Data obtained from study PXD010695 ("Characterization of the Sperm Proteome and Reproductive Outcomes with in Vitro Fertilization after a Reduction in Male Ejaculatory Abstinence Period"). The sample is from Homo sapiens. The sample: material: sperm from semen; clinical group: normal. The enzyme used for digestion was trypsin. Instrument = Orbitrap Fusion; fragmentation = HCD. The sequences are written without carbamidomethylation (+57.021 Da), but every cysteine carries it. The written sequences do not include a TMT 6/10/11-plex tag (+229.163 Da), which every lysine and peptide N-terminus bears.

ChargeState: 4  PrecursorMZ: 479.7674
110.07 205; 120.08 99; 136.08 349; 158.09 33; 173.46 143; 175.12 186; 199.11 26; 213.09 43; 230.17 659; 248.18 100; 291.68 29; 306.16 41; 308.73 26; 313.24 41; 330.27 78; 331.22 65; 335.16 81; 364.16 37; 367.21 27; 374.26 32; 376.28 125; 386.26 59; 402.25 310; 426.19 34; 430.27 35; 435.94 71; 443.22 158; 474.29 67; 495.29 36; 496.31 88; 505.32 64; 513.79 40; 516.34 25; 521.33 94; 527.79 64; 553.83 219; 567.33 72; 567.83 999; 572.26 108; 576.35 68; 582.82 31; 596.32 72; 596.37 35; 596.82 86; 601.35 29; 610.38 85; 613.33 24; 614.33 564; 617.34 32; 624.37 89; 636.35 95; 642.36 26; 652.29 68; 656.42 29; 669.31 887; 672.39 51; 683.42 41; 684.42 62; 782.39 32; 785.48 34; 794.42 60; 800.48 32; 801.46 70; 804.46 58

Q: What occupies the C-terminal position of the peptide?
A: Arginine (R)

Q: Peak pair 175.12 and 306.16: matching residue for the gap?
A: Gap 131.04: methionine (M), residue mass 131.04.

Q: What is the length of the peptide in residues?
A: It has 12 residues.

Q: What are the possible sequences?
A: TAPDYKIPEHMR
How sure: 0.99

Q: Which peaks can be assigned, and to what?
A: imm H 110.07 | imm Y 136.08 | y1-NH3 158.09 | y1 175.12 | PD internal 213.09 | intact tag 230.17 | y2 306.16 | b1 331.22 | y5 2+ 335.16 | PEH internal 364.16 | a2 374.26 | b2 402.25 | y3-NH3 426.19 | y3 443.22 | YK internal 521.33 | b6 2+ 567.83 | y4 572.26 | b4-H2O 596.32 | b4 614.33 | b7 2+ 624.37 | DYK internal 636.35 | y5-NH3 652.29 | y5 669.31 | y6 782.39